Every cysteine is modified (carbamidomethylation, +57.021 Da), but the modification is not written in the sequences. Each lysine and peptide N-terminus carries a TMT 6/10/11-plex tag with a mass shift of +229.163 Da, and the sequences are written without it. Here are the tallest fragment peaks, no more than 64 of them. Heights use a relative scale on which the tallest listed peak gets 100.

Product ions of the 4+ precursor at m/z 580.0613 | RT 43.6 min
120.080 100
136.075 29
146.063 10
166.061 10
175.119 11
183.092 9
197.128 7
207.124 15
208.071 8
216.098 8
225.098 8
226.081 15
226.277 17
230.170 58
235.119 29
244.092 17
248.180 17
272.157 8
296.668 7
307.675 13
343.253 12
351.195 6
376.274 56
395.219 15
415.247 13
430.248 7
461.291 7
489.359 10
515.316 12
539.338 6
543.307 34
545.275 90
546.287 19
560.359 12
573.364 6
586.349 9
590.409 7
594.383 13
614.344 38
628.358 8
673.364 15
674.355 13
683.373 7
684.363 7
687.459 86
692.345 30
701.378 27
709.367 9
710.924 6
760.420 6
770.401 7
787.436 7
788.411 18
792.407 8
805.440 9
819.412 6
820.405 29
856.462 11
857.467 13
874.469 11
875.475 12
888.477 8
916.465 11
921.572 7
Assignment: AEDFQIEGYNPHPTIK
Chance of being right: 99%
Elemental formula: C100[13C]8H163N23[15N]2O31; Mass error: +0.2 ppm; Matched intensity: 52%; Backbone bonds with an ion: 10 of 15; Protein: Thymidylate synthase (TYMS, P04818); Residues: 293-308; Measured neutral mass: 2316.216 Da
Peak assignments: 376.274 y1 | 489.359 y2 | 590.409 y3 | 687.459 y4 | 921.572 y6 | 461.291 y6++ | 628.358 y9++ | 430.248 b2 | 545.275 b3 | 692.345 b4 | 820.405 b5 | 684.363 y10-NH3++ | 916.465 b6-NH3 | 792.407 a5 | 207.124 internal PH-CO | 235.119 internal PH | 120.080 Imm-F | 136.075 Imm-Y | 230.170 tag ion

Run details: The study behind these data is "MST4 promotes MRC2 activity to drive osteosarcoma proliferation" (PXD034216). Material from Homo sapiens was analysed. Digestion was done with trypsin. Setup: Orbitrap Fusion, HCD.